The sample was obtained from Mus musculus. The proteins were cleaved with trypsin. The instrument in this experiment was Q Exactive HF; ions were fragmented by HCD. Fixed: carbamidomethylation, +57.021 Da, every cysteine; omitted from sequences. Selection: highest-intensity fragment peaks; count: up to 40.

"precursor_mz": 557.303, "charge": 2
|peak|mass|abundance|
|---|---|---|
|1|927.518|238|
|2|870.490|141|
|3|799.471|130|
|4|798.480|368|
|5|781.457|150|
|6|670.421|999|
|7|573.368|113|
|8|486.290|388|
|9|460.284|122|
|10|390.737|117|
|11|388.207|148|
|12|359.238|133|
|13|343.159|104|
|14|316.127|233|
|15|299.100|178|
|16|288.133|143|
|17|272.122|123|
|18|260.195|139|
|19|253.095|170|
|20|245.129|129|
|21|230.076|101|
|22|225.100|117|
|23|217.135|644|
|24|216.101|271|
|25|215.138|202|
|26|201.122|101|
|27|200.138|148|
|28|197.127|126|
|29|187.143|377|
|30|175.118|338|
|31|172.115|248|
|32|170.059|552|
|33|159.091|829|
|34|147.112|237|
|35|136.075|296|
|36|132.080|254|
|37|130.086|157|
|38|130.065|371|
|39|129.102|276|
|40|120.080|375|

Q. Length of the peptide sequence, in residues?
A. Number of residues: 9.

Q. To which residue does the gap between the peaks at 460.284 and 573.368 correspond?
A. Measured gap 113.084 versus residue mass 113.084: a match to leucine or isoleucine (L/I).

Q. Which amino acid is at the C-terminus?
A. Arginine (R).

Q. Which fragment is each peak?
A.
159.091,imm. W
175.118,y1
288.133,a2
316.127,b2
359.238,y3
390.737,y7-H2O^2
460.284,y4
573.368,y5
670.421,y6
781.457,y7-NH3
798.480,y7
927.518,y8

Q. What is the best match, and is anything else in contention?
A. WEQPLTALR
Match confidence: secure
Not ruled out: n/a